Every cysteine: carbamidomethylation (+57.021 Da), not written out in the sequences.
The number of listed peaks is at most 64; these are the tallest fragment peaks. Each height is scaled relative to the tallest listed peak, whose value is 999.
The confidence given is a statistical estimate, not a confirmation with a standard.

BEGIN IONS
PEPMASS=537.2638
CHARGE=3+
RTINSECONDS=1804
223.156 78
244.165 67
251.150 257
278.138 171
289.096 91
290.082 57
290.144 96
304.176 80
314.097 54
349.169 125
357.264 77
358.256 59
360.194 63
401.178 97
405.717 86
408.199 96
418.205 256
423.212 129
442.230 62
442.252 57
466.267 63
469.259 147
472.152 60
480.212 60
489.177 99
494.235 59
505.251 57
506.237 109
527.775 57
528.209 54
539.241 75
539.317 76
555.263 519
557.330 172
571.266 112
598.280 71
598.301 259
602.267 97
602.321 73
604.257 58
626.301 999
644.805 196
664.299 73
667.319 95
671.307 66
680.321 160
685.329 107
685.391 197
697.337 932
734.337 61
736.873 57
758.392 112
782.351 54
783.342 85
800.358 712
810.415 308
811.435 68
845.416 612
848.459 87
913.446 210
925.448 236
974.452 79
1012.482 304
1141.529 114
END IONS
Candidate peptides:
1. HLAFESDLAAHQDR (0.99)
Mods: none
Chemical formula: C69H104N22O23
Calculated mass: 1608.7645 Da
Precursor mass error: +3.2 ppm
Bond coverage: 12 of 13
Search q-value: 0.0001
Neutral mass: 1608.770 Da
Order not shown by the fragments: D13-R14
Ions assigned: 290.144 is y2+, 418.205 is y3+, 555.263 is y4+, 278.138 is y4++, 626.301 is y5+, 697.337 is y6+, 349.169 is y6++, 810.415 is y7+, 405.717 is y7++, 925.448 is y8+, 1012.482 is y9+, 1141.529 is y10+, 571.266 is y10++, 644.805 is y11++, 680.321 is y12++, 736.873 is y13++, 251.150 is b2+, 469.259 is b4+, 598.301 is b5+, 685.329 is b6+, 800.358 is b7+, 913.446 is b8+, 401.178 is y3-NH3+, 671.307 is y12-H2O++, 304.176 is b3-H2O+, 667.319 is b6-H2O+, 782.351 is b7-H2O+, 223.156 is a2+, 408.199 is int(AAHQ)

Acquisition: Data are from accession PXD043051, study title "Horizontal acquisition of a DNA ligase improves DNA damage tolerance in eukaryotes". The sample comes from Adineta vaga. Soluble protein extraction by Dounce lysis, dialysis, FASP tryptic digestion, nanoUHPLC (C18 25 cm) on timsTOF Pro (Bruker) nanoLC-MS/MS. The digestion used trypsin. Data acquired on timsTOF Pro.